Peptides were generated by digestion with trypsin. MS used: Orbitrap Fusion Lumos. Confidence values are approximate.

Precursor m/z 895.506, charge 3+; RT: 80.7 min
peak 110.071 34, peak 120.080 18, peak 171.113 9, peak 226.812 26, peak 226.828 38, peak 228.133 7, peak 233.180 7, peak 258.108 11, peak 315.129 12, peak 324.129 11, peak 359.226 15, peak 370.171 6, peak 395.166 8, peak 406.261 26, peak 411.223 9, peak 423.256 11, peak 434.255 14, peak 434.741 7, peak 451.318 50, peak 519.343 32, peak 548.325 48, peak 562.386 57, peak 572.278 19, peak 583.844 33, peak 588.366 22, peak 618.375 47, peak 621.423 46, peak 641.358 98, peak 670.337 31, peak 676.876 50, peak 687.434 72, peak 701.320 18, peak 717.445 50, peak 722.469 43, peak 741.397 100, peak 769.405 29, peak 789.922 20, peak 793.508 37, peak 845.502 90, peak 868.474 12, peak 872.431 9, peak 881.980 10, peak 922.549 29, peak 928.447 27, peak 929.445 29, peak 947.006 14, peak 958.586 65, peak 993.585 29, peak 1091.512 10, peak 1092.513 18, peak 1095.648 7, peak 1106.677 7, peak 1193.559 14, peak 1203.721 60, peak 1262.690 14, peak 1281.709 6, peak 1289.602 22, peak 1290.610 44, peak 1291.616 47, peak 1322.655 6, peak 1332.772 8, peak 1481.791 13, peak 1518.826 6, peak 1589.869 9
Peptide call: (+304.21)-ELAVQIHADAEPLAEATGLK(+304.21)
ID confidence: 0.99
Close rivals: none found
Modified residues: a TMTpro tag on the N-terminus and a TMTpro tag on K20
Chemical formula: C107[13C]14H200N26[15N]4O37
Monoisotopic mass: 2683.5042 Da
Bonds covered: 17 of 19
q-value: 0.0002
Order not shown by the fragments: L2-A3, G18-L19
Ion assignments:
* 741.397 = b11++
* 641.358 = b9++
* 845.502 = b5
* 958.586 = b6
* 1203.721 = y9
* 451.318 = y1
* 676.876 = b10++
* 717.445 = b4
* 548.325 = b7++
* 618.375 = b3
* 621.423 = y3
* 722.469 = y4
* 793.508 = y5
* 110.071 = H immonium
* 583.844 = b8++
* 519.343 = a2
* 922.549 = y6
* 993.585 = y7
* 406.261 = a1
* 789.922 = b12++
* 434.255 = b1
* 1481.791 = b11
* 324.129 = int HAD
* 258.108 = int ADA
* 881.980 = b14++
* 1589.869 = y13
* 411.223 = int AEPL
* 171.113 = int AV
* 1332.772 = y10
* 395.166 = int HADA
* 1095.648 = b7
* 228.133 = int VQ
* 1106.677 = y8
* 1518.826 = y12
* 1281.709 = b9